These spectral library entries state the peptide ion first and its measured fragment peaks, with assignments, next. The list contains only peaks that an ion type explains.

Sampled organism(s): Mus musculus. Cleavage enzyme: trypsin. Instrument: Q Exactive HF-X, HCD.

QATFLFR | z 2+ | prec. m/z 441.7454
120.081 | 999 immonium F; 86.097 | 547 immonium L/I; 322.187 | 488 y2
435.272 | 471 y3; 175.119 | 434 y1; 432.738 | 430 p-H2O^2+
182.092 | 337 b2-H2O; 582.339 | 249 y4; 683.389 | 192 y5
221.128 | 190 internal TF-CO; 74.061 | 156 immonium T; 172.108 | 155 a2
84.045 | 140 immonium Q-NH3; 101.071 | 121 a1; 249.124 | 102 internal TF
305.160 | 99 y2-NH3; 284.122 | 88 b3-NH3; 200.103 | 85 b2
183.076 | 84 b2-NH3; 754.430 | 72 y6
Posterior probability: 99%